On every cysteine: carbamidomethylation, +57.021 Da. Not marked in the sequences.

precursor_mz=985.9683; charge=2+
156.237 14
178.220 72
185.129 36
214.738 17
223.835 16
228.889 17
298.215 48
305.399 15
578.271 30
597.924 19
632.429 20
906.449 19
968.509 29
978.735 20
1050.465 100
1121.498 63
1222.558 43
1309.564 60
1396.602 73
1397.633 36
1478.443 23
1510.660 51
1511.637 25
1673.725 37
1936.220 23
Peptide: ALIYNSSTAGSQAEQSGMR (99%)
Molecular formula: C80H131N25O31S
Error: +2.9 ppm
Organism: Homo sapiens
Measured neutral mass: 1969.922 Da
Order not shown by the fragments: A1-L2, G10-E14, Q15-R19
Peaks accounted for:
185.129  b2
298.215  b3
578.271  y5
1050.465  y10
1121.498  y11
1222.558  y12
1309.564  y13
1396.602  y14
1510.660  y15
1673.725  y16

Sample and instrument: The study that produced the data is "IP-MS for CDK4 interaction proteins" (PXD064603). Sample origin: Homo sapiens. Sample conditions: strain: HEK-293T; material: cells; genotype: Flag-CDK4 overexpression; treatment: anti-Flag immunoprecipitation; time: 48 h after transfection; extract: Flag M2-agarose pull-down, SDS-PAGE. Enzyme: trypsin. Spectra were acquired by HCD fragmentation; the instrument was Orbitrap Fusion Lumos.